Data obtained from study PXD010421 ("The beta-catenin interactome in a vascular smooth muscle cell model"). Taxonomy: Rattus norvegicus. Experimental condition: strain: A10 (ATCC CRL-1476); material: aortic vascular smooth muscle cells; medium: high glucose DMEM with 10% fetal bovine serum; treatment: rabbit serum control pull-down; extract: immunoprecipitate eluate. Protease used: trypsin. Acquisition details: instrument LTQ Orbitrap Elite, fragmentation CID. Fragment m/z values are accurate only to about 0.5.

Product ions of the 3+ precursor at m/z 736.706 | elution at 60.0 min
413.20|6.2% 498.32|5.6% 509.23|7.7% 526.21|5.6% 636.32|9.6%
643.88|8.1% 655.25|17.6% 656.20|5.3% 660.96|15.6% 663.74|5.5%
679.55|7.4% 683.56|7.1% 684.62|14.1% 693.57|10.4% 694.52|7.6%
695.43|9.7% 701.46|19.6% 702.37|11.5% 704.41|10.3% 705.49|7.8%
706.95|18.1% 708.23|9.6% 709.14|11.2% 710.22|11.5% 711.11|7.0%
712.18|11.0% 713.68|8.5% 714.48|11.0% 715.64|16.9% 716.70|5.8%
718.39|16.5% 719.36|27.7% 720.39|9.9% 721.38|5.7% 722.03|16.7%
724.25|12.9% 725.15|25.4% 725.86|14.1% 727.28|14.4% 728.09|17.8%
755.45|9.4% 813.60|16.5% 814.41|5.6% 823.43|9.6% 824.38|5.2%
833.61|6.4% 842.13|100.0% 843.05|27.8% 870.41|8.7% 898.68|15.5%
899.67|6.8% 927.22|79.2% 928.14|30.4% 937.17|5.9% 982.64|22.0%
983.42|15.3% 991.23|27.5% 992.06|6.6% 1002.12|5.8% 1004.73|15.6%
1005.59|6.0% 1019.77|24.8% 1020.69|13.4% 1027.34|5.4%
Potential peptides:
1. [Carbamidomethyl]-LGQGIGPIHLNEVQC[Carbamidomethyl]TGTEK	fair, 70%
2. other	speculative, 30%
Assigned peaks:
413.20|6.2%(b4) 498.32|5.6%(a5) 509.23|7.7%(b5-NH3) 526.21|5.6%(?) 636.32|9.6%(?)
643.88|8.1%(b12++) 655.25|17.6%(?) 656.20|5.3%(?) 660.96|15.6%(?) 663.74|5.5%(?)
679.55|7.4%(?) 683.56|7.1%(?) 684.62|14.1%(?) 693.57|10.4%(b13++) 694.52|7.6%(?)
695.43|9.7%(y6) 701.46|19.6%(?) 702.37|11.5%(?) 704.41|10.3%(?) 705.49|7.8%(?)
706.95|18.1%(?) 708.23|9.6%(y12++) 709.14|11.2%(?) 710.22|11.5%(?) 711.11|7.0%(?)
712.18|11.0%(?) 713.68|8.5%(?) 714.48|11.0%(?) 715.64|16.9%(?) 716.70|5.8%(?)
718.39|16.5%(?) 719.36|27.7%(?) 720.39|9.9%(?) 721.38|5.7%(?) 722.03|16.7%(?)
724.25|12.9%(?) 725.15|25.4%(?) 725.86|14.1%(?) 727.28|14.4%(?) 728.09|17.8%(?)
755.45|9.4%(?) 813.60|16.5%(y14++) 814.41|5.6%(?) 823.43|9.6%(y7) 824.38|5.2%(y7 isotope)
833.61|6.4%(?) 842.13|100.0%(y15++) 843.05|27.8%(?) 870.41|8.7%(?) 898.68|15.5%(y16++)
899.67|6.8%(?) 927.22|79.2%(y17++) 928.14|30.4%(?) 937.17|5.9%(?) 982.64|22.0%(?)
983.42|15.3%(?) 991.23|27.5%(y18++) 992.06|6.6%(?) 1002.12|5.8%(?) 1004.73|15.6%(?)
1005.59|6.0%(?) 1019.77|24.8%(y19++) 1020.69|13.4%(?) 1027.34|5.4%(?)